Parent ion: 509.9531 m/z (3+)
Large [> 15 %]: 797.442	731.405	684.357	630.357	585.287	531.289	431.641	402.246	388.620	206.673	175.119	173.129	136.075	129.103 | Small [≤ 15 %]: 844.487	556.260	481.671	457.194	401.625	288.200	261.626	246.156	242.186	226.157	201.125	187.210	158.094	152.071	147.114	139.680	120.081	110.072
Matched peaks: y1 = 175.12 | y2 = 288.20 | y3 = 402.25 | y4 = 531.29 | y5 = 630.36 | y6 = 731.41 | y7 = 844.49 | b2 = 226.16 | b5 = 585.29 | b6 = 684.36 | b7 = 797.44 | y1-NH3 = 158.09 | int. TV-CO = 173.13 | int. TV = 201.13 | int. PTEE = 457.19 | int. PTEEV = 556.26
Assignment: KPTEEVLTVENLR
Reliability: very strong, 99%
Alternatives: none close
PTMs: none | Chemical formula: C66H114N18O23 | Calculated monoisotopic mass: 1526.8304 Da | Matched intensity: 62% | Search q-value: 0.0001 | Protein match: Tyrosine--tRNA ligase (tyrS, Q8U2H3) | Residues: 13-25

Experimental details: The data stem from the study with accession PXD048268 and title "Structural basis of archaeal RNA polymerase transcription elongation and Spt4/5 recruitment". In terms of species, the sample is from Pyrococcus furiosus. His-tag pulldown on MagneHis beads from lysed cells, acetone precipitation, SDS-PAGE with 23 gel slices, in-gel trypsin digestion, C18 nanoLC, Q Exactive HF DDA Top30; Mascot-merged results per lane. enzyme=trypsin. The experiment used Q Exactive HF as its mass spectrometer.